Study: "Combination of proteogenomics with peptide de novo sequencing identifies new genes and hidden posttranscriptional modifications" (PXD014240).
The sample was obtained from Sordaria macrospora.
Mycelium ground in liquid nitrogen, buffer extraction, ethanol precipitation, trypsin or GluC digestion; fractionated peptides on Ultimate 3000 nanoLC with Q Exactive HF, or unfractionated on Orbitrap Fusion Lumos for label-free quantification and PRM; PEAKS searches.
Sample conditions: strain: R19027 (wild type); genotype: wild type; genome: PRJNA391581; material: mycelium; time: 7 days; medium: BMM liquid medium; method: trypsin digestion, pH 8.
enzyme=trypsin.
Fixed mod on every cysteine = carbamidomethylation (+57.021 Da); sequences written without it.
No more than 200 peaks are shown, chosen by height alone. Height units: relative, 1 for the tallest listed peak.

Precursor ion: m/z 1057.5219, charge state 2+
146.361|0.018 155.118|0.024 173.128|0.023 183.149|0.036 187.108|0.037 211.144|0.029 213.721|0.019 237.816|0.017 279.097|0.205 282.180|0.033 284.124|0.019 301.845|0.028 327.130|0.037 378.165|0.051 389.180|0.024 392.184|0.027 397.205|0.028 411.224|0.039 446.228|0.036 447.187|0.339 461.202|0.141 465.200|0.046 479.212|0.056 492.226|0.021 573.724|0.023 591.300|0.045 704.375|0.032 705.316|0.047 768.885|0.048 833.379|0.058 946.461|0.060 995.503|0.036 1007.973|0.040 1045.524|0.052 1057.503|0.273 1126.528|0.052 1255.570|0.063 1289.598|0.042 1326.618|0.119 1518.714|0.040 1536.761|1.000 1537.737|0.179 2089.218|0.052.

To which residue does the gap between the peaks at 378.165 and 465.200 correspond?
Measured gap 87.035 versus residue mass 87.032: a match to serine (S).

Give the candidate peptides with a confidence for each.
YDVSIPLAEMYQLVEDTK
Probability correct: 99%

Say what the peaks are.
183.149: int. IP-CO; 187.108: int. VS; 211.144: int. IP; 279.097: b(2); 282.180: int. PLA; 378.165: b(3); 411.224: int. PLAE; 447.187: b(4)-H2O; 465.200: b(4); 492.226: y(4); 591.300: y(5); 704.375: y(6); 768.885: y(13)++; 995.503: y(8); 1126.528: y(9); 1255.570: y(10); 1326.618: y(11); 1536.761: y(13)

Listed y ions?
y4, y5, y6, y8, y9, y10, y11 and y13.

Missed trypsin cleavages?
Missed sites: 0.

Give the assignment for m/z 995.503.
Identity of m/z 995.503: y(8) - the last 8 residues (YQLVEDTK), charge 1+.

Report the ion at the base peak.
The signal at m/z 1536.761 corresponds to y(13), namely the last 13 residues (PLAEMYQLVEDTK), charge 1+.